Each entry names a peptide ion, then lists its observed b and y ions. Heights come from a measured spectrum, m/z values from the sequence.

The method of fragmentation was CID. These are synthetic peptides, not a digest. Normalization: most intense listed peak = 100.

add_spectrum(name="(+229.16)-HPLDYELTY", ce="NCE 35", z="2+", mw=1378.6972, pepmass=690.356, mz=np.array([283.129,346.700,367.229,396.213,428.232,492.753,525.255,549.295,577.366,599.819,855.456,984.499,1013.483,1097.583]), intensity=np.array([11,2,9,3,3,69,1,100,13,95,9,23,7,33]), ann=["y2","b4^2+","b1","y3","b5^2+","b6^2+","y4","b7^2+","b3","b8^2+","b5","b6","y8","b7"])

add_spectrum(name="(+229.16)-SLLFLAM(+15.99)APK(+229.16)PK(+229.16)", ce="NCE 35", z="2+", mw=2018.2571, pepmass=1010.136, mz=np.array([317.202,376.276,430.286,473.328,543.370,573.359,608.878,665.420,690.439,738.954,773.975,795.496,803.523,830.586,852.038,874.560,927.639,998.676,1021.595,1092.632,1145.712,1216.749,1329.833,1476.901,1546.943,1589.985,1703.069]), intensity=np.array([3,2,11,37,27,1,2,3,36,4,11,3,45,3,6,49,100,19,20,51,17,30,15,16,27,5,1]), ann=["b1","y1","b2","y2","b3","y6^2+","y7^2+","y8^2+","b4","y9^2+","b10^2+","y10^2+","b5","y3","y11^2+","b6","y4","y5","b7","b8","y6","y7","y8","y9","b10","y10","y11"])

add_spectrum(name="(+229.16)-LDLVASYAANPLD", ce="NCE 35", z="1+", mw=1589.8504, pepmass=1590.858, mz=np.array([458.281,571.365,670.434,741.471,828.503,991.566,1062.603,1133.640,1247.683,1248.611,1344.736,1457.820]), intensity=np.array([6,10,19,20,16,16,41,42,100,17,5,14]), ann=["b2","b3","b4","b5","b6","b7","b8","b9","b10","y12","b11","b12"])

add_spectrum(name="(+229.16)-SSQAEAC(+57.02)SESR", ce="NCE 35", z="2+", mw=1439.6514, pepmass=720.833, mz=np.array([262.151,317.202,355.150,391.194,404.234,419.672,478.226,519.219,532.293,603.330,638.256,709.293,732.373,803.410,838.336,909.373,963.440,1037.432,1050.472,1124.464,1179.515,1266.547]), intensity=np.array([66,19,1,2,19,1,14,3,49,53,9,92,78,50,29,38,29,17,20,25,100,31]), ann=["y2","b1","y6^2+","y3","b2","y7^2+","y4","y9^2+","b3","b4","y5","y6","b5","b6","y7","y8","b7","y9","b8","y10","b9","b10"])

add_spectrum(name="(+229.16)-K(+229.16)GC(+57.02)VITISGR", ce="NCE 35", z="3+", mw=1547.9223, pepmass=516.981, mz=np.array([175.119,232.140,294.218,319.172,322.728,373.232,402.744,432.257,452.278,453.247,508.820,533.304,559.344,615.886,644.450,646.388,659.402,687.913,745.457,903.549,905.487,962.509,1016.633]), intensity=np.array([14,4,10,8,8,6,46,12,56,12,68,40,100,44,2,44,40,30,18,4,4,16,2]), ann=["y1","y2","b1^2+","y3","b2^2+","y7^2+","b3^2+","y4","b4^2+","y8^2+","b5^2+","y5","b6^2+","b7^2+","b2","y6","b8^2+","b9^2+","y7","b4","y8","y9","b5"])

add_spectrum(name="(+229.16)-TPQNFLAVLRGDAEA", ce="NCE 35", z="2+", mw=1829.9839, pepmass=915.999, mz=np.array([331.218,556.329,618.284,670.372,685.411,713.922,731.368,750.894,771.435,806.954,817.441,830.437,871.475,901.474,930.525,1001.562,1014.558,1100.630,1161.626,1213.714,1275.669,1403.728,1500.781]), intensity=np.array([20,4,6,10,14,10,11,6,100,7,14,12,38,10,14,21,17,19,12,8,14,3,99]), ann=["b1","b3","y6","b4","b10^2+","b11^2+","y7","y14^2+","b12^2+","b13^2+","b5","y8","b14^2+","y9","b6","b7","y10","b8","y11","b9","y12","y13","y14"])